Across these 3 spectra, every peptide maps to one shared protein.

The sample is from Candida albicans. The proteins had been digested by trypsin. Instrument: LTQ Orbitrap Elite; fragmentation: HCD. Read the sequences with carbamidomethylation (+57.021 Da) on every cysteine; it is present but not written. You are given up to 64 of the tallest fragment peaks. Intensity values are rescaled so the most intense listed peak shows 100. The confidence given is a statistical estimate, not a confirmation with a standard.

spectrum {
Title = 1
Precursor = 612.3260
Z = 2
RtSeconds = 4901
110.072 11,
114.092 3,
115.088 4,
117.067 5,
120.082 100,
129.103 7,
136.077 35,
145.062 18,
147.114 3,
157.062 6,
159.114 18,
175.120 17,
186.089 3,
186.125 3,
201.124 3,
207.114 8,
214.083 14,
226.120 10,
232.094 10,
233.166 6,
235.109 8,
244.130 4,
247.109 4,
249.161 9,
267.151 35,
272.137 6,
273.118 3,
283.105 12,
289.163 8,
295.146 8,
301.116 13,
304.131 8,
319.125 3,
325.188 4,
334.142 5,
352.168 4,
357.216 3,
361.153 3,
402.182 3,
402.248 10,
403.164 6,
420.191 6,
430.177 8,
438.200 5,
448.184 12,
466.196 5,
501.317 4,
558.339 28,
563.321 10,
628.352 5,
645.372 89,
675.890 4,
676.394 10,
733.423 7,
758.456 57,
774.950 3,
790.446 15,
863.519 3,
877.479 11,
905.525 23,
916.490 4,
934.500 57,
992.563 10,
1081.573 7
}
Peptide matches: {"SGSSFISGVINR": "99%"}
Annotated peaks:
120.082,F immonium
645.372,y6
758.456,y7
558.339,y5
905.525,y8
145.062,b2
175.120,y1
214.083,b3-H2O
301.116,b4-H2O
448.184,b5-H2O
402.248,y3
992.563,y9
226.120,internal-SGV-H2O
232.094,b3
207.114,internal-SF-CO
235.109,internal-SF
289.163,y2
272.137,y2-NH3
117.067,a2
466.196,b5
438.200,a5
244.130,internal-SGV
501.317,y4
201.124,internal-IS
357.216,internal-ISGV
319.125,b4

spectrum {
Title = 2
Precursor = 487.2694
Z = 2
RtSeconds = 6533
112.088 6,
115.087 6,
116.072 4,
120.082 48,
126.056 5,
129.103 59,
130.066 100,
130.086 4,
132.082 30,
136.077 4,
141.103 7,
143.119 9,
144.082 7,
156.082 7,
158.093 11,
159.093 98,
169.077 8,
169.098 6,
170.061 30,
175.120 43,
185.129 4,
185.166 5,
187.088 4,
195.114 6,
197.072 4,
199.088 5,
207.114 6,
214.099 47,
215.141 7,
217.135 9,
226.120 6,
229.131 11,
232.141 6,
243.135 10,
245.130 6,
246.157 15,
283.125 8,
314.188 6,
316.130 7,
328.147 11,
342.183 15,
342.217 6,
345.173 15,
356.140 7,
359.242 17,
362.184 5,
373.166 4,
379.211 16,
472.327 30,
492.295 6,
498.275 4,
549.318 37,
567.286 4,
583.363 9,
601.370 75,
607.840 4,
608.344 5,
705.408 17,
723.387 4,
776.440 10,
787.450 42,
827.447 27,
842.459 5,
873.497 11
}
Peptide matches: {"WWEIIAR": "99%"}
Annotated peaks:
159.093,W immonium
601.370,y5
175.120,y1
787.450,y6
472.327,y4
359.242,y3
246.157,y2
345.173,a2
229.131,y2-NH3
158.093,y1-NH3
583.363,y5-H2O
112.088,R-NH3 immonium
342.217,y3-NH3
373.166,b2

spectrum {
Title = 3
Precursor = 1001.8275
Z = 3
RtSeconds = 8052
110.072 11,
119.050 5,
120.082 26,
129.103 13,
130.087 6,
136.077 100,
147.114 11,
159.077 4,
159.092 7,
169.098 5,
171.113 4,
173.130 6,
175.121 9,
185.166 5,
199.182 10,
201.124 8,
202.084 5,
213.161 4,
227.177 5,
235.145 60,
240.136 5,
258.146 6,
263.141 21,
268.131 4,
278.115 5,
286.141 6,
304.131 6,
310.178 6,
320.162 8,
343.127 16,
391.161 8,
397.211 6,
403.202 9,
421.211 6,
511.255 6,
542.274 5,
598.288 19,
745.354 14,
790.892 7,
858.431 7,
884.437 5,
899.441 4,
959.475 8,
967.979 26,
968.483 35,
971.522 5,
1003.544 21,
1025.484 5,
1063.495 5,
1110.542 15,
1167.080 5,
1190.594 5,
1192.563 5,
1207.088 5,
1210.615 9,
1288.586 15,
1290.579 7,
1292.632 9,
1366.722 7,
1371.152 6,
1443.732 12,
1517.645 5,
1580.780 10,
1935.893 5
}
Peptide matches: {"YVGTYSIGLDPAWHGTENALLFSNSYK": "99%"}
Annotated peaks:
136.077,Y immonium
235.145,a2
968.483,y17++ 13C
120.082,F immonium
967.979,y17++
263.141,b2
598.288,y5
1110.542,y20++
745.354,y6
129.103,y1-H2O
1443.732,y13
147.114,y1
110.072,H immonium
1580.780,y14
199.182,internal-LL-CO
403.202,b4-H2O
1210.615,y22++
320.162,b3
959.475,y17-NH3++
201.124,internal-SI
790.892,y14++
159.092,W immonium
858.431,y7
130.087,y1-NH3
173.130,internal-SI-CO
310.178,y2
286.141,internal-GLD
397.211,y3
511.255,y4
1371.152,y25++
258.146,internal-VGT
421.211,b4
971.522,y8
240.136,internal-VGT-H2O
1025.484,y18++
227.177,internal-LL
1167.080,y21++
202.084,internal-SN
169.098,internal-PA
171.113,internal-IG
159.077,internal-GT

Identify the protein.
V-type proton ATPase subunit a (VPH1, Q59R99).

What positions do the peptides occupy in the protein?
SGSSFISGVINR (178-189), WWEIIAR (305-311), YVGTYSIGLDPAWHGTENALLFSNSYK (504-530).

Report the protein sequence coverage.
The covered part amounts to 46 of 821 residues (6%).